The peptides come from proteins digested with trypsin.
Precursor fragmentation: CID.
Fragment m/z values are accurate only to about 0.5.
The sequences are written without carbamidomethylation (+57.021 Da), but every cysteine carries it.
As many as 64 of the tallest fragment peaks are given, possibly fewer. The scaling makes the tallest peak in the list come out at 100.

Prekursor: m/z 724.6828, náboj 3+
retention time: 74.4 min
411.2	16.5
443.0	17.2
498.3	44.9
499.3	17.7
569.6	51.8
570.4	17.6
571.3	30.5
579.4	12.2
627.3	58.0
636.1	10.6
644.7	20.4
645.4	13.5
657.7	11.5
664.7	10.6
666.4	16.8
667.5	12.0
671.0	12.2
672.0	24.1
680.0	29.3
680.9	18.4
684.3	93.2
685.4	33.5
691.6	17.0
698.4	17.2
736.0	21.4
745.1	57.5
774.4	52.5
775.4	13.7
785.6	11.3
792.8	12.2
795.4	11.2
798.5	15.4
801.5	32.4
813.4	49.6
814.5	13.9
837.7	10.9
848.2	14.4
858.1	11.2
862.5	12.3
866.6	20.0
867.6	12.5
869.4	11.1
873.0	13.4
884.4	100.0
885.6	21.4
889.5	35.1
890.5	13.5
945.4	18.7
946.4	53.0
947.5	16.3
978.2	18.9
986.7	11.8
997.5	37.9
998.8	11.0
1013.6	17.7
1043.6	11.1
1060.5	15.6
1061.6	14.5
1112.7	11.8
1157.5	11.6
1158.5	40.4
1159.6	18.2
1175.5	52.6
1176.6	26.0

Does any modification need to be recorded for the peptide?
Yes, the peptide bears formylation on S10.

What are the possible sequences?
VTEQLIEAIS(fo)NGDFESYTK
Conf.: high

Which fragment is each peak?
y3 (411.2); y4 (498.3); b5 (571.3); y5 (627.3); y11 2+ (644.7); b6-H2O (666.4); b6 (684.3); b6 M+1 (685.4); y13 2+ (745.1); y6 (774.4); y6 M+1 (775.4); b7-H2O (795.4); y14 2+ (801.5); b7 (813.4); b7 M+1 (814.5); y15 2+ (858.1); b8 (884.4); b8 M+1 (885.6); y7 (889.5); y7 M+1 (890.5); y8 (946.4); y8 M+1 (947.5); y17 2+ (986.7); b9 (997.5); b18 2+ (1013.6); y9 (1060.5); b10 (1112.7); y10 (1175.5); y10 M+1 (1176.6)

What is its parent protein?
Calcium/calmodulin-dependent protein kinase type II subunit alpha (Camk2a, P11798, Mus musculus), residues 353 to 371; number of other genes with the same peptide: 1.

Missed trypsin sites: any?
None.

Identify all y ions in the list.
y3, y4, y5, y6, y7, y8, y9, y10, y11, y13, y14, y15 and y17.

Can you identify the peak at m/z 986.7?
Peak at m/z 986.7, assigned y17 2+: the last 17 residues (EQLIEAISNGDFESYTK), charge 2+.